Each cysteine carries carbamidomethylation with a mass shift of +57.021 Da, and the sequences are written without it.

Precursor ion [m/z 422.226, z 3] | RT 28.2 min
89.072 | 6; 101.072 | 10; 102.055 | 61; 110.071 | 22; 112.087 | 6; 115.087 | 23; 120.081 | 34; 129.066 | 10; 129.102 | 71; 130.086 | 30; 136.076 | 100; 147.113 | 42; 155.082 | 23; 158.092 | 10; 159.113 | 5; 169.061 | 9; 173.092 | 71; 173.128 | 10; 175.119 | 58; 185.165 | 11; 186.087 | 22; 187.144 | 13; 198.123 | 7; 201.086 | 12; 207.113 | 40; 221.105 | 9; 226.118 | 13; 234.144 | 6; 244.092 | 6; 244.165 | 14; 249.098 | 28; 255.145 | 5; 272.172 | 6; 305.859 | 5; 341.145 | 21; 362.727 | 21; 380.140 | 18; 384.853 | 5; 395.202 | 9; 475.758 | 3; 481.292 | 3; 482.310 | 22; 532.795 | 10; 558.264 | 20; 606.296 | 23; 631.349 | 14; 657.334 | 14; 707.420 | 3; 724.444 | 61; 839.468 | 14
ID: AEPQDPIRNPK 0.99
Modified residues: none
Monoisotopic mass: 1263.6571 Da
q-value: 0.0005
Measured neutral mass: 1263.656 Da
Order not shown by the fragments: A1-E2, P3-Q4, P6-N9
Explained peaks: 147.113: y(1) | 244.165: y(2) | 724.444: y(6) | 362.727: y(6) 2+ | 839.468: y(7) | 532.795: y(9) 2+ | 201.086: b(2) | 129.102: y(1)-H2O | 130.086: y(1)-NH3 | 707.420: y(6)-NH3 | 475.758: y(8)-NH3 2+ | 173.092: a(2) | 341.145: int. PQD | 101.072: immonium Q | 102.055: immonium E | 112.087: immonium R-NH3

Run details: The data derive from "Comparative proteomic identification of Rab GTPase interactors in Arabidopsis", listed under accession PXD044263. The sample material stems from Arabidopsis thaliana. The sample: strain: Col-0; material: roots; treatment: naphthyl acetic acid; dose: 5 µM; time: 3 days after treatment (17 days growth); medium: 0.3x Murashige and Skoog, 1% sucrose, liquid; extract: anti-GFP co-immunoprecipitation of crosslinked microsomes. The proteins underwent trypsin digestion. MS instrument: Q Exactive.